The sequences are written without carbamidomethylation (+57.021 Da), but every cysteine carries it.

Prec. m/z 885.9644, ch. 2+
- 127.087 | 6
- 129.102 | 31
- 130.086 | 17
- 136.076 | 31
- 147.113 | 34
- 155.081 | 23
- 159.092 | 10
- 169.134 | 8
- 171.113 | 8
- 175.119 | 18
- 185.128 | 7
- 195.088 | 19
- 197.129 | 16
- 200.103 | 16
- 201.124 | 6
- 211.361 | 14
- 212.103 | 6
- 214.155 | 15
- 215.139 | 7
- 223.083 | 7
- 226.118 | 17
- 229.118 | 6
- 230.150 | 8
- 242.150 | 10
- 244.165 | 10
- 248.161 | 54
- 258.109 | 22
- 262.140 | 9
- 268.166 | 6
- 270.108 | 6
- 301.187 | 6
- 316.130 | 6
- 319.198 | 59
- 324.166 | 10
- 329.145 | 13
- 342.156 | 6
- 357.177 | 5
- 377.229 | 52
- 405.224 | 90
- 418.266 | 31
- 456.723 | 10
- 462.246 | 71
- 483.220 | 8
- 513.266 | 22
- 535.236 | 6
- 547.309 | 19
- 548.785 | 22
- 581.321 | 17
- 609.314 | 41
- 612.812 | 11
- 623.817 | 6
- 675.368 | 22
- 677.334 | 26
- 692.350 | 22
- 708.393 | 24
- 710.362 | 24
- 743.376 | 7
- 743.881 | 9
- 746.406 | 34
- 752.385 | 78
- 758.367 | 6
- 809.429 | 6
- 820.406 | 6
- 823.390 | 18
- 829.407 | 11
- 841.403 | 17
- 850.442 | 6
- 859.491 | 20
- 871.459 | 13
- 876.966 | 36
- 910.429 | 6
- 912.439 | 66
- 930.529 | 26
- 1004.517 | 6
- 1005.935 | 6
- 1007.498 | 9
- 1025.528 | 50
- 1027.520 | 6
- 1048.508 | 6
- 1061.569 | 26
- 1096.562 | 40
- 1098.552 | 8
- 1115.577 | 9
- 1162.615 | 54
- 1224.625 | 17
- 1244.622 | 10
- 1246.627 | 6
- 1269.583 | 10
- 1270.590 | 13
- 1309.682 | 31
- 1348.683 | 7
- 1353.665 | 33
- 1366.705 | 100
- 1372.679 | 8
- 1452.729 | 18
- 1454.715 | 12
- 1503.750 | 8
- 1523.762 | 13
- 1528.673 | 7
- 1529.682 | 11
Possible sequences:
1) [Delta:H(2)C(2)]-AGLHGFTMALAQEVATK, probability 0.50
2) something else, probability 0.50
Precursor neutral mass: 1769.914 Da
Ions assigned: a2 127.087; y1-H2O 129.102; y1-NH3 130.086; y1 147.113; b2 155.081; internal-GL 171.113; internal-AL 185.128; internal-HG 195.088; internal-AQ 200.103; internal-EV-CO 201.124; internal-EV 229.118; y2-H2O 230.150; y2 248.161; internal-QE 258.109; b3 268.166; y3-H2O 301.187; y3 319.198; internal-AQE 329.145; internal-HGF 342.156; internal-QEV 357.177; a4 377.229; b4 405.224; y4 418.266; b9++ 456.723; b5 462.246; b10++ 513.266; y5 547.309; b11++ 548.785; a6 581.321; b6 609.314; b12++ 612.812; y6 675.368; b13++ 677.334; b7-H2O 692.350; b7 710.362; y14-H2O++ 743.376; y14-H2O++ iso1 743.881; y7 746.406; y14++ 752.385; b8-H2O 823.390; b8 841.403; y8 859.491; p-H2O++ 876.966; b9 912.439; y9 930.529; b10 1025.528; y10 1061.569; b11 1096.562; y11 1162.615; b12 1224.625; y12 1309.682; y13-H2O 1348.683; b13 1353.665; y13 1366.705; b14 1452.729; y14 1503.750; b15 1523.762

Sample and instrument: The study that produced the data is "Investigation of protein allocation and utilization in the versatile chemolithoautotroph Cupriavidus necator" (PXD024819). In terms of species, the sample is from Cupriavidus necator H16. Sample details: strain: H16 (DSM 428); genome: GCA_000009285.2; material: whole cells; setting: chemostat steady state; medium: minimal medium, ammonium limitation (fructose carbon source); dilution rate: 0.20 per hour. Digested with trypsin. Fragmentation by HCD; spectra measured on Q Exactive HF.